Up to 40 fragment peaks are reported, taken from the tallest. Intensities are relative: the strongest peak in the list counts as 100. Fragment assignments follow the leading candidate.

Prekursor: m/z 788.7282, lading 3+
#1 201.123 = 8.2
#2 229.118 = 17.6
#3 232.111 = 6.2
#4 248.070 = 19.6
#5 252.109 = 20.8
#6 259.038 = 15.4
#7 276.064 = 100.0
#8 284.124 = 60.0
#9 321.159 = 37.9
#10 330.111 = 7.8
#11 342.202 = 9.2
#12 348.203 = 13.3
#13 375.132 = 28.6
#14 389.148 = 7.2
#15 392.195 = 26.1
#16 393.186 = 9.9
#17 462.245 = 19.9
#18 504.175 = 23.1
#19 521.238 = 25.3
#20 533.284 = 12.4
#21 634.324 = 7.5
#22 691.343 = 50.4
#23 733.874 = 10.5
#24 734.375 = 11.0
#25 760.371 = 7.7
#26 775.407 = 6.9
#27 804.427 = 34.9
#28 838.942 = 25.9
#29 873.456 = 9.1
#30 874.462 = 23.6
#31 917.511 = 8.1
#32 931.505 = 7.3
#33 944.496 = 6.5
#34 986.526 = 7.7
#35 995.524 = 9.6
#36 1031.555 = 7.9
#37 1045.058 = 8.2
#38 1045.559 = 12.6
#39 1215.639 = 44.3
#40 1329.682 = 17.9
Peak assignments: 201.123: internal VE-CO | 229.118: internal VE | 248.070: a2 | 252.109: internal HN | 276.064: b2 | 321.159: y2 | 342.202: internal VEL | 348.203: internal PLH | 375.132: b3 | 389.148: internal C(+57.02)VE | 392.195: y3 | 462.245: internal PLHN | 504.175: b4 | 521.238: y4 | 634.324: y5 | 691.343: y6 | 733.874: y13++ | 734.375: y13++ 13C | 804.427: y7 | 838.942: y15++ | 874.462: y16++ | 917.511: y8 | 986.526: y18-H2O++ | 995.524: y18++ | 1031.555: y9 | 1045.058: y19++ | 1045.559: y19++ 13C | 1215.639: y11 | 1329.682: y12
Peptide: DC(+57.02)VELAPLHNPSNIIGIEAC(+71.04)K
P(correct): 75%
Not ruled out: nothing close

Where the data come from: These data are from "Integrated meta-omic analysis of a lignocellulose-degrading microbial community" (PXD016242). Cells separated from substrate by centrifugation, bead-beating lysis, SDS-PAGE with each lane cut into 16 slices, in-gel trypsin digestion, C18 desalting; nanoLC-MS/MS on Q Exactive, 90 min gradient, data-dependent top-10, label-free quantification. Sample conditions: organism: SEM1b microbial consortium (Ruminiclostridium thermocellum, Coprothermobacter proteolyticus, Methanothermobacter thermautotrophicus and others); material: cells from culture; medium: spruce cellulose medium; time: 18 h. Digest: trypsin. Fragmentation by HCD; spectra measured on Q Exactive.